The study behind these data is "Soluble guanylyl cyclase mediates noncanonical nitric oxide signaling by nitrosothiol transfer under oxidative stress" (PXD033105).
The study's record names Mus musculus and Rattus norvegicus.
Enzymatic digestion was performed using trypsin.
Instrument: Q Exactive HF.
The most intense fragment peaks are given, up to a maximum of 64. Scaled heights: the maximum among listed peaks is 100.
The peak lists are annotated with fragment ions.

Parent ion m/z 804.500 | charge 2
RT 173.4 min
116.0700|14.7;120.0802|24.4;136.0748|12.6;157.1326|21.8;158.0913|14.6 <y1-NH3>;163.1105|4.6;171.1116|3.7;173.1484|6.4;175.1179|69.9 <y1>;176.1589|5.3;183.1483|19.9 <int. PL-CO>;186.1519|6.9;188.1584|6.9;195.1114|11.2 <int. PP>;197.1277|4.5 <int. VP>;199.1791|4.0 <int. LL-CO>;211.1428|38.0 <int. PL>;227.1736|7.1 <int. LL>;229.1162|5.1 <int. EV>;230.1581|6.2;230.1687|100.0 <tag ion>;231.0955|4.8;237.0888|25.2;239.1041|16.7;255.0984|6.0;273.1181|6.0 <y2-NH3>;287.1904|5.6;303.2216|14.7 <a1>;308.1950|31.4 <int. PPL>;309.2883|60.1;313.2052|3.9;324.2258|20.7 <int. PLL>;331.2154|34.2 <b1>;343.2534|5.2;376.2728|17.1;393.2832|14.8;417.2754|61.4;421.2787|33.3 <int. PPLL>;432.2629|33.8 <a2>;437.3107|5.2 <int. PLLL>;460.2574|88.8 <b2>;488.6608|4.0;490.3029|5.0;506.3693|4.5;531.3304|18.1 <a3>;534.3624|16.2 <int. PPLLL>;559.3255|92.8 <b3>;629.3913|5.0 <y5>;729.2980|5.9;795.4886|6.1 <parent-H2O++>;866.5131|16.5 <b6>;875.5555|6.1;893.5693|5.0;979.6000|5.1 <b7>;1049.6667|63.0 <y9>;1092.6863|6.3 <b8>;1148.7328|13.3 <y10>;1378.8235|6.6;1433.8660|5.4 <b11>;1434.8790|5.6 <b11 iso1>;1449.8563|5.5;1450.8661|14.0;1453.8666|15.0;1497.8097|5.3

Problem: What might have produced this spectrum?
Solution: (tmt)-TEVPPLLLILDR
Match confidence: 0.99

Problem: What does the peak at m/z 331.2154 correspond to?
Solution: The peak at m/z 331.2154 is the ion b1, which here means the first residue (T), charge 1+.

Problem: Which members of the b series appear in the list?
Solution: b1, b2, b3, b6, b7, b8 and b11.

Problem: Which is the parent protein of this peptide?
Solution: Vacuolar protein sorting-associated protein 45 (Vps45, P97390, Mus musculus), residues 207 to 218; the same sequence is also encoded elsewhere (other genes: 1).